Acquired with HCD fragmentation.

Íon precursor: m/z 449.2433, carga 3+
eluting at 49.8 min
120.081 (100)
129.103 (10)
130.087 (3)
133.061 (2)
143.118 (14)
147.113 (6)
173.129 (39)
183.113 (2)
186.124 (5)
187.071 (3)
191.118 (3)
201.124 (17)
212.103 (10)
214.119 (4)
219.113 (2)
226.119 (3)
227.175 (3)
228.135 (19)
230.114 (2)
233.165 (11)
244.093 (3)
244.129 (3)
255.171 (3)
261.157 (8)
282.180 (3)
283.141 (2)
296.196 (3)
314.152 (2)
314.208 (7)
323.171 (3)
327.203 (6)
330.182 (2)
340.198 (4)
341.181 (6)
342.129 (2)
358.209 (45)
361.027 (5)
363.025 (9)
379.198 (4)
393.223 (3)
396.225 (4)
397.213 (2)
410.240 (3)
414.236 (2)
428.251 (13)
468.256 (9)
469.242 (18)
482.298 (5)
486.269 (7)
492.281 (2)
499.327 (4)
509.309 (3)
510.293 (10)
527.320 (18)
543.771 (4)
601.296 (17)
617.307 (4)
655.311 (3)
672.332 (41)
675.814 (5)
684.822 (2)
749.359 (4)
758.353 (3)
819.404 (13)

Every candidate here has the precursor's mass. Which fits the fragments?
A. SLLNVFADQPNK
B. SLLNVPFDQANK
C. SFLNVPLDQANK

Select A (SLLNVFADQPNK). Count the b and y ions that match: 11 for A, 7 for B and 2 for C.

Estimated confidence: 0.99
Peak annotations:
120.08: immonium F
358.21: y3
672.33: y6
173.13: a2
228.14: LN internal
527.32: b5
469.24: y4-NH3
201.12: b2
601.30: y5
428.25: b4
819.40: y7
129.10: y1-H2O
510.29: b5-NH3
212.10: PN internal
468.26: y4-H2O
261.16: y2
314.21: b3
486.27: y4
341.18: y3-NH3
147.11: y1
327.20: LNV internal
186.12: NV-CO internal
214.12: NV internal
499.33: a5
340.20: y3-H2O
296.20: b3-H2O
130.09: y1-NH3
244.13: y2-NH3
509.31: b5-H2O
226.12: QP internal
187.07: AD internal
191.12: FA-CO internal
410.24: b4-H2O
227.18: LL internal
244.09: DQ internal
655.31: y6-NH3
219.11: FA internal
183.11: b2-H2O